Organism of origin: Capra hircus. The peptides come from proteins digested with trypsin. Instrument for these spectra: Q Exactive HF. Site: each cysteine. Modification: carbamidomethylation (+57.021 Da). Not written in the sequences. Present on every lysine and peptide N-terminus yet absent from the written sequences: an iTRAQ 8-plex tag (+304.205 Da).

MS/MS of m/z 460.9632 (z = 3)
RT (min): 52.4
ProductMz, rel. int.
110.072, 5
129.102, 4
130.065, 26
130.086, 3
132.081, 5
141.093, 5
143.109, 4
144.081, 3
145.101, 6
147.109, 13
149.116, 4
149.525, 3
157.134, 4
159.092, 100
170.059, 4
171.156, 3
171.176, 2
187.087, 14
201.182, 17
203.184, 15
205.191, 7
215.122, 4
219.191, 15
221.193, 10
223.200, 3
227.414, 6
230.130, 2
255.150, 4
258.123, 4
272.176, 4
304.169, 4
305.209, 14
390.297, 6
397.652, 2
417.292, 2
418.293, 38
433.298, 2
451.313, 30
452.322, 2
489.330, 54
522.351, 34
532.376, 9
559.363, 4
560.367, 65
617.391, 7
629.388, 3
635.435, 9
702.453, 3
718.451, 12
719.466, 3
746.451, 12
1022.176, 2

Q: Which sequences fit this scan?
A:
* LAAWLAK (confidence 98%)

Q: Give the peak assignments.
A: 159.092 is imm(W), 258.123 is internal-AW, 305.209 is tag ion, 390.297 is a1, 418.293 is b1, 451.313 is y1, 489.330 is b2, 522.351 is y2, 532.376 is a3, 560.367 is b3, 635.435 is y3, 718.451 is a4, 746.451 is b4

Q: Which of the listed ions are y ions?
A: y1, y2 and y3.